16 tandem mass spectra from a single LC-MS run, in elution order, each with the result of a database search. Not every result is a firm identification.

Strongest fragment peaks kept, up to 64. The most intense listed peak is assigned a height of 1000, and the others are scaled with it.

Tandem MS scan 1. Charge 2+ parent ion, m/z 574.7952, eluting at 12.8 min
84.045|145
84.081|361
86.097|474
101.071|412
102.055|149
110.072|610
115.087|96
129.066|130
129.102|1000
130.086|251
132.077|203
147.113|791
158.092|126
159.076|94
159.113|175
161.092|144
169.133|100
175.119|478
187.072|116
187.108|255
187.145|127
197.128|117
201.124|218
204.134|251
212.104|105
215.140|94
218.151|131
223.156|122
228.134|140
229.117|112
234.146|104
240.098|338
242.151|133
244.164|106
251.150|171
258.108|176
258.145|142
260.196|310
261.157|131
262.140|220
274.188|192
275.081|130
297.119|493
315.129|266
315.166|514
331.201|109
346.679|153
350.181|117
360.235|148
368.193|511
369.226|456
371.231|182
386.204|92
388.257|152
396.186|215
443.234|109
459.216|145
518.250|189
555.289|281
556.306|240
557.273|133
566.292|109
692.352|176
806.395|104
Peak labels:
m/z 175.12: y1 +R
m/z 369.23: y3 +PP
m/z 555.29: y5 +GE
m/z 692.35: y6 +H
m/z 346.68: y6²⁺
m/z 806.40: y7 +N
m/z 518.25: y9²⁺ +TQ
m/z 215.14: b2 +LT
m/z 158.09: y1-NH3
m/z 459.22: y8-NH3²⁺
m/z 197.13: b2-H2O
m/z 187.15: a2
m/z 84.05: imm E-H2O
m/z 86.10: imm L/I
m/z 101.07: imm Q
m/z 102.06: imm E
m/z 110.07: imm H
Ranking:
#1 LTQNHGEPPR - 90%
Monoisotopic mass: 1147.5734 Da
Order not shown by the fragments: G6-E7

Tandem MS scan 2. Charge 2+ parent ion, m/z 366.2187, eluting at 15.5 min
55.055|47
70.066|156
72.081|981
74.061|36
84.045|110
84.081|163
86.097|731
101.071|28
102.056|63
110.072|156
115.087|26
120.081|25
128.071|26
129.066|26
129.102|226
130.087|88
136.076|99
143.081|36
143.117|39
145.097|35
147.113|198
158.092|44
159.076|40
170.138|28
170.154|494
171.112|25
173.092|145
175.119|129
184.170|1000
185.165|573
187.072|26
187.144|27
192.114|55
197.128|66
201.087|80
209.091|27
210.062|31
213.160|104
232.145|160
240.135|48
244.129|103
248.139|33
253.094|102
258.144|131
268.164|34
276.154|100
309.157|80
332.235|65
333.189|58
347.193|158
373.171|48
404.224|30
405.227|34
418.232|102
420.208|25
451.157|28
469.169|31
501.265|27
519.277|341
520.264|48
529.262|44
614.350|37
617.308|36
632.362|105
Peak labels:
m/z 147.11: y1 +K
m/z 276.15: y2 +E
m/z 347.19: y3 +A
m/z 418.23: y4 +A
m/z 519.28: y5 +T
m/z 632.36: y6 +L
m/z 213.16: b2 +VL
m/z 129.10: y1-H2O
m/z 130.09: y1-NH3
m/z 258.14: y2-H2O
m/z 501.27: y5-H2O
m/z 614.35: y6-H2O
m/z 185.17: a2
m/z 115.09: internal AA-CO
m/z 143.08: internal AA
m/z 145.10: internal TA-CO
m/z 173.09: internal TA
m/z 201.09: internal AE
m/z 244.13: internal TAA
m/z 373.17: internal TAAE
m/z 72.08: imm V
m/z 74.06: imm T
m/z 84.05: imm E-H2O
m/z 84.08: imm K-NH3
m/z 86.10: imm L/I
m/z 102.06: imm E
Ranking:
#1 VLTAAEK - 98%
Monoisotopic mass: 730.4225 Da
Order not shown by the fragments: none

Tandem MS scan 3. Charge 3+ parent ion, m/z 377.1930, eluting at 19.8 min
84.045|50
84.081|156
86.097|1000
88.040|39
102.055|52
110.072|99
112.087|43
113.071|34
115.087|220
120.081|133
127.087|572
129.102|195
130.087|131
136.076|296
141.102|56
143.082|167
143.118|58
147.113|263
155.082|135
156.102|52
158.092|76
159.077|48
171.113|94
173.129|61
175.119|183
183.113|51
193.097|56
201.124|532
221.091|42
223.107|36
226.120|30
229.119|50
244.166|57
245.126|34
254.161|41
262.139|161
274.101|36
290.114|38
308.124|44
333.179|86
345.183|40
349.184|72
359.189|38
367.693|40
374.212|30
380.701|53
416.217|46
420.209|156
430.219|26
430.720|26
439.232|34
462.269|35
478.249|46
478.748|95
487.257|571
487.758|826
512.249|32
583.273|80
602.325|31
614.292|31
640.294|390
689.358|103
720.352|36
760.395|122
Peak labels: nothing assigned
Ranking: unassigned

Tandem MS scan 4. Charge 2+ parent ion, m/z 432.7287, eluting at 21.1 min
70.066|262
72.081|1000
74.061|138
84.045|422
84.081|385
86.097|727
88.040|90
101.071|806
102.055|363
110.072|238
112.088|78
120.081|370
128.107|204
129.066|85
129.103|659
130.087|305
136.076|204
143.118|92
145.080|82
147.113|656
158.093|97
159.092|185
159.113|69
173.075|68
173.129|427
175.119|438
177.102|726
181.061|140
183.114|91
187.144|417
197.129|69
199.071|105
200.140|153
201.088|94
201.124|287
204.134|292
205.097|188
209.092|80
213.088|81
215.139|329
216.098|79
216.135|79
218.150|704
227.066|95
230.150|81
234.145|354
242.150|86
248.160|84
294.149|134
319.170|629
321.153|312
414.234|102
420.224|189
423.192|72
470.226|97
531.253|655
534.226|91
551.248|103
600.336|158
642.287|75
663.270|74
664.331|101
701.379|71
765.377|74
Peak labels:
m/z 147.11: y1 +K
m/z 294.15: y2 +M(ox)
m/z 423.19: y3 +E
m/z 551.25: y4 +Q
m/z 664.33: y5 +I
m/z 765.38: y6 +T
m/z 201.12: b2 +VT
m/z 129.10: y1-H2O
m/z 130.09: y1-NH3
m/z 230.15: y2-CH4SO
m/z 534.23: y4-NH3
m/z 600.34: y5-CH4SO
m/z 701.38: y6-CH4SO
m/z 183.11: b2-H2O
m/z 173.13: a2
m/z 72.08: imm V
m/z 74.06: imm T
m/z 84.05: imm E-H2O
m/z 84.08: imm K-NH3
m/z 86.10: imm L/I
m/z 101.07: imm Q
m/z 102.06: imm E
Ranking:
#1 VTIQEM(ox)K - 95%
Monoisotopic mass: 863.4423 Da
Order not shown by the fragments: none

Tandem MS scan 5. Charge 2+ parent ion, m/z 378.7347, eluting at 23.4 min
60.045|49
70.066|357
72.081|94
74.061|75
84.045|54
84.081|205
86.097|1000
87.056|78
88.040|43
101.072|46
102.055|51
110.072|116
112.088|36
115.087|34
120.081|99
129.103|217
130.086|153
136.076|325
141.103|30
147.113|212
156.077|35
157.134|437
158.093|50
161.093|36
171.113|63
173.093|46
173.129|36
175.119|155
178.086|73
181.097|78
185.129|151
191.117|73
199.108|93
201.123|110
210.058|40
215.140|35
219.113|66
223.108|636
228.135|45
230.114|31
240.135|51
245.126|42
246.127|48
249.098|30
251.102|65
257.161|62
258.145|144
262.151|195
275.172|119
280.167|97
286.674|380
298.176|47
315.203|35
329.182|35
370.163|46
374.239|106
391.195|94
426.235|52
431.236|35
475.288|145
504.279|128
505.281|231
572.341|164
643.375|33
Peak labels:
m/z 147.11: y1 +K
m/z 275.17: y2 +Q
m/z 374.24: y3 +V
m/z 475.29: y4 +T
m/z 572.34: y5 +P
m/z 286.67: y5²⁺
m/z 643.38: y6 +A
m/z 185.13: b2 +LA
m/z 129.10: y1-H2O
m/z 130.09: y1-NH3
m/z 257.16: y2-H2O
m/z 258.15: y2-NH3
m/z 157.13: a2
m/z 171.11: internal PT-CO
m/z 173.13: internal TV-CO
m/z 181.10: internal PT-H2O
m/z 199.11: internal PT
m/z 201.12: internal TV
m/z 228.14: internal VQ
m/z 280.17: internal PTV-H2O
m/z 298.18: internal PTV
m/z 329.18: internal TVQ
m/z 426.24: internal PTVQ
m/z 70.07: imm P
m/z 72.08: imm V
m/z 74.06: imm T
m/z 84.05: imm Q-NH3
m/z 84.08: imm K-NH3
m/z 86.10: imm L/I
m/z 101.07: imm Q
Ranking:
#1 LAPTVQK - 98%
Monoisotopic mass: 755.4541 Da
Order not shown by the fragments: none

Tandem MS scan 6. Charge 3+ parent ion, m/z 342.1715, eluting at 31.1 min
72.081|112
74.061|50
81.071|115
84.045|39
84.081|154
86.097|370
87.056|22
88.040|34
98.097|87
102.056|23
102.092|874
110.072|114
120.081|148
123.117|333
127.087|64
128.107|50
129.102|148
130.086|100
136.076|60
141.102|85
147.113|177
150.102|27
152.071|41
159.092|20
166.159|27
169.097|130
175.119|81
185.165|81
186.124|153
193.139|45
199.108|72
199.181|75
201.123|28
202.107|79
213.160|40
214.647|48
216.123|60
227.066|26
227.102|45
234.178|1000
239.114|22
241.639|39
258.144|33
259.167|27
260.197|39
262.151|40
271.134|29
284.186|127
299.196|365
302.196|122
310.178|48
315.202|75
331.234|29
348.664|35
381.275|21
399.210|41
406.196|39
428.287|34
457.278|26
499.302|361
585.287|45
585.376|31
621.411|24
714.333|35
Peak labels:
m/z 175.12: y1 +R
m/z 262.15: y2 +S
m/z 399.21: y3 +H
m/z 585.29: y4 +W
m/z 714.33: y5 +E
m/z 406.20: y6²⁺ +P
m/z 271.13: y6³⁺
m/z 348.66: y5-H2O²⁺
m/z 87.06: a1
m/z 186.12: a2
m/z 72.08: imm V
m/z 84.05: imm E-H2O
m/z 102.06: imm E
m/z 110.07: imm H
m/z 159.09: imm W
Ranking:
#1 NVPEWHSR - 90%
Monoisotopic mass: 1023.4886 Da
Order not shown by the fragments: N1-V2

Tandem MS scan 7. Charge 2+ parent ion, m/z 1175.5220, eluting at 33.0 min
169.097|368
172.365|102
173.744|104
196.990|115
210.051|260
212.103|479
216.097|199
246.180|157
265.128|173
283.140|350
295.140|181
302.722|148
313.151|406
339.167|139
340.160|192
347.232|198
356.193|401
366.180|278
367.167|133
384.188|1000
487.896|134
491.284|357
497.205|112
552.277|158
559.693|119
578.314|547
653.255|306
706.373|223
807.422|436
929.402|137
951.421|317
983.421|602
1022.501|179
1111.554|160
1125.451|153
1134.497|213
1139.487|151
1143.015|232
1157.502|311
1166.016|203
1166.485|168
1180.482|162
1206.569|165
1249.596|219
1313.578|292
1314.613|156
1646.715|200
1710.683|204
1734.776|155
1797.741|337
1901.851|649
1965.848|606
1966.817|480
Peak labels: nothing assigned
Ranking: no peptide assigned

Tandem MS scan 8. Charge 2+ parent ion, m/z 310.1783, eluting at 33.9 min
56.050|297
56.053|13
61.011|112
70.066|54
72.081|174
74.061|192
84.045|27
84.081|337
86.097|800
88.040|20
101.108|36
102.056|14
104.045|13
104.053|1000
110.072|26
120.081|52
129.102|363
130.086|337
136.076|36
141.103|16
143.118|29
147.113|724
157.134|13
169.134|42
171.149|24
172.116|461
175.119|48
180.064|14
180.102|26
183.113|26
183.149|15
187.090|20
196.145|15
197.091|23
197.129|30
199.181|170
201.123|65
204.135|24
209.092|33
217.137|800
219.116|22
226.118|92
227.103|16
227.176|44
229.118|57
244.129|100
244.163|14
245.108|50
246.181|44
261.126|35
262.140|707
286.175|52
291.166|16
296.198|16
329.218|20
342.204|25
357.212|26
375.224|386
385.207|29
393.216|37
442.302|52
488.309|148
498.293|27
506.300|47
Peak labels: nothing assigned
Ranking: no confident match

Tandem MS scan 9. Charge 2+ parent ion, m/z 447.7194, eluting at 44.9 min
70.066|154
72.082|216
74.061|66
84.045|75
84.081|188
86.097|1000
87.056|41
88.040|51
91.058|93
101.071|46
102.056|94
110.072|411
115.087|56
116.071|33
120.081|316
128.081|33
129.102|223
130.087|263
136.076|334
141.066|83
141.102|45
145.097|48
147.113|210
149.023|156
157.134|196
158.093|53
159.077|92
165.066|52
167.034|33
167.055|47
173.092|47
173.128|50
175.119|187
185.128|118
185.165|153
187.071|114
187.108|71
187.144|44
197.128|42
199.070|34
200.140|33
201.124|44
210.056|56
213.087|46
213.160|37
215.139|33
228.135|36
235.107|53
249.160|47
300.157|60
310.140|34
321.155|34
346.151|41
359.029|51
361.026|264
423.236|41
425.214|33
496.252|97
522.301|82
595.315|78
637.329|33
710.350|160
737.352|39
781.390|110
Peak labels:
m/z 175.12: y1 +R
m/z 423.24: y3 +FT
m/z 522.30: y4 +V
m/z 637.33: y5 +D
m/z 187.07: b2 +AD
m/z 158.09: y1-NH3
m/z 159.08: a2
m/z 72.08: imm V
m/z 74.06: imm T
m/z 88.04: imm D
m/z 120.08: imm F
Ranking:
#1 ADADVFTR - 80%
Probable second peptide in the scan: IADVASYR (2+, m/z 447.74): b2 185.13, b3 300.16, y3 425.21, y4 496.25, y6 710.35

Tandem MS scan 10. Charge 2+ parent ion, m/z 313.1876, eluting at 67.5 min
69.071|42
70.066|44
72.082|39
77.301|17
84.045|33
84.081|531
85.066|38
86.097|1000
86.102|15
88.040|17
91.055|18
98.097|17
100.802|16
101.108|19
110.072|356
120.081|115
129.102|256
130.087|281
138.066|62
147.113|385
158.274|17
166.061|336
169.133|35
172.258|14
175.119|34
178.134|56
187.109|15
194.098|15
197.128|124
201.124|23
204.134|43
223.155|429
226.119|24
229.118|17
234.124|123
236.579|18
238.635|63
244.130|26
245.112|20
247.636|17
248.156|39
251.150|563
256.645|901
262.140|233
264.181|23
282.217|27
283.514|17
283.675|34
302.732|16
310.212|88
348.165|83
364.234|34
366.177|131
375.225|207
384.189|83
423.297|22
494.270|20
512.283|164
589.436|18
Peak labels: nothing assigned
Ranking: unidentified

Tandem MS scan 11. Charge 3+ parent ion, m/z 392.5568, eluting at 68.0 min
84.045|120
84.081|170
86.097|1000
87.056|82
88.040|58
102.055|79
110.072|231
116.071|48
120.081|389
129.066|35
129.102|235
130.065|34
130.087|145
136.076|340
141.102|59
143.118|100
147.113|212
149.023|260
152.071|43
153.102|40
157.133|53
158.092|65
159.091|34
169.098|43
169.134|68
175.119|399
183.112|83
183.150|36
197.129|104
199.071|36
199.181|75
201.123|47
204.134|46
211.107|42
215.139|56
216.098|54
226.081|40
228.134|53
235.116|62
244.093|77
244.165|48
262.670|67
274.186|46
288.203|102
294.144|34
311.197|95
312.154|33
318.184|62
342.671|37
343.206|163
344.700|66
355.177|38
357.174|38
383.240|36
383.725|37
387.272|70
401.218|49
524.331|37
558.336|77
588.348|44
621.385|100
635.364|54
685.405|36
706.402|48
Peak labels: nothing assigned
Ranking: unassigned

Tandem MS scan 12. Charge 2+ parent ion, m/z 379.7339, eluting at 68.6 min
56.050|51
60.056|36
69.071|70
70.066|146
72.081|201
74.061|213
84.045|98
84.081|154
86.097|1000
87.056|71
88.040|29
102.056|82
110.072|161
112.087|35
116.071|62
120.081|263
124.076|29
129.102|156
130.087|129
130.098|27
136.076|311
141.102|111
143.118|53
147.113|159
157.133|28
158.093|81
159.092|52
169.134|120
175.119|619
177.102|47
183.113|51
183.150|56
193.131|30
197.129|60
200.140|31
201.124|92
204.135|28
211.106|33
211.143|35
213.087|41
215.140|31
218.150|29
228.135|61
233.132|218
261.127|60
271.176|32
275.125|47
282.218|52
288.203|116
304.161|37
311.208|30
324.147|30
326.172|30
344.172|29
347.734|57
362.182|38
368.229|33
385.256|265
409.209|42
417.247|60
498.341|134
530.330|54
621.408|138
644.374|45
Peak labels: nothing assigned
Ranking: no confident match

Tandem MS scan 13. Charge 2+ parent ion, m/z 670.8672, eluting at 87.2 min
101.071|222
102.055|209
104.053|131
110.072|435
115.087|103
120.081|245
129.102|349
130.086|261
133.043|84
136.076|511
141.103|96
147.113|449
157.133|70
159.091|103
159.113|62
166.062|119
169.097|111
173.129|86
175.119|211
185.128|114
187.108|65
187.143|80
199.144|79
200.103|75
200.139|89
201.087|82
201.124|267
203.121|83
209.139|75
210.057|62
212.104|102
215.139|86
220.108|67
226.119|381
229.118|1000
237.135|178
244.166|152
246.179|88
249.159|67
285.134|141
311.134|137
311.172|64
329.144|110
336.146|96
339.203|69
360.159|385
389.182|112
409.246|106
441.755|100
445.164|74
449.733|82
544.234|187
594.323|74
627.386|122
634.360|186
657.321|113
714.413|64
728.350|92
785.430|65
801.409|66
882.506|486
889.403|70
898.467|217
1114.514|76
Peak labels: nothing assigned
Ranking: unassigned

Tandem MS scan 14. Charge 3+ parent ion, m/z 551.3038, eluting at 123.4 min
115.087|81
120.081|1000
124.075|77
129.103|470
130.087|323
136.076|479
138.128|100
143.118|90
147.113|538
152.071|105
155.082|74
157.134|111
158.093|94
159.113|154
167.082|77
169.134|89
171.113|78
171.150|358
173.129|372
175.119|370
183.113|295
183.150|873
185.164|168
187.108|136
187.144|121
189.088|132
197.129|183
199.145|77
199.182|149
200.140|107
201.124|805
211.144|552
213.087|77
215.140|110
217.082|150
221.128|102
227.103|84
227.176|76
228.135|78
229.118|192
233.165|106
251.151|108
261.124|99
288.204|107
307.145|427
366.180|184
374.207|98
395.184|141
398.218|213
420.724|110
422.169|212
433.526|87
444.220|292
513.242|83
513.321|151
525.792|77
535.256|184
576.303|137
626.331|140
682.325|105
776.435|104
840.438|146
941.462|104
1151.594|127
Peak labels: nothing assigned
Ranking: no reliable match
Several fragments fit a peptide of similar m/z: LFHLDPSGTFIDC(cam)K (3+, m/z 550.61): y1 147.11, y2 307.15, b3 398.22, y3 422.17, y4 535.26, b5 626.33, y5 682.33

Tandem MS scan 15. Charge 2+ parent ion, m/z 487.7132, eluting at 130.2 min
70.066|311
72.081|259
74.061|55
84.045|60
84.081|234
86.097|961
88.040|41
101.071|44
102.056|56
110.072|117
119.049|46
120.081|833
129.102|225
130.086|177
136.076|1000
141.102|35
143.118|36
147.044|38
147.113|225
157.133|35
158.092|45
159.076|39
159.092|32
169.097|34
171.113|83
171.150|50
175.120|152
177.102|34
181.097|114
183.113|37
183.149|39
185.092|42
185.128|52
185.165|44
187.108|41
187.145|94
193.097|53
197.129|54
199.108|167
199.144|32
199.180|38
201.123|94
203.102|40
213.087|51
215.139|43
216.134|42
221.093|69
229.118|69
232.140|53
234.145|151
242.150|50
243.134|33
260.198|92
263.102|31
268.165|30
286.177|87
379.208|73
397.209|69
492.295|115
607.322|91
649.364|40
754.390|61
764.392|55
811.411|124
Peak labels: nothing assigned
Ranking: unassigned

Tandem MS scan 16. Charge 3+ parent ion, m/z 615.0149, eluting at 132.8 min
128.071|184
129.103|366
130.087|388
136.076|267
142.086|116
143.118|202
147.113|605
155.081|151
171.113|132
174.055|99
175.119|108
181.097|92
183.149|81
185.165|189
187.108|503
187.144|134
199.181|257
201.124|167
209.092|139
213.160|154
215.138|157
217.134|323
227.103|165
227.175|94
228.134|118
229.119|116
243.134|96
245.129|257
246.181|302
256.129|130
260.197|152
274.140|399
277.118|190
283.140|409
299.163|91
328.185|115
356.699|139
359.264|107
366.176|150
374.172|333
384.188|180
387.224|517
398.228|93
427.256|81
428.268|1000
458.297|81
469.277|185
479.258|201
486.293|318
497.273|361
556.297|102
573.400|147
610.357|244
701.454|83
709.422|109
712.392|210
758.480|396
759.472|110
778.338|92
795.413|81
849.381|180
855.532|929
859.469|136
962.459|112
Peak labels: nothing assigned
Ranking: unidentified

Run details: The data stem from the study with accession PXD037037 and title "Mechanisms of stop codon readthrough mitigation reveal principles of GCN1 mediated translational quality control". Species in the dataset: Caenorhabditis elegans and Homo sapiens. The digest was prepared with trypsin. MS/MS on Q Exactive HF, fragmentation by HCD.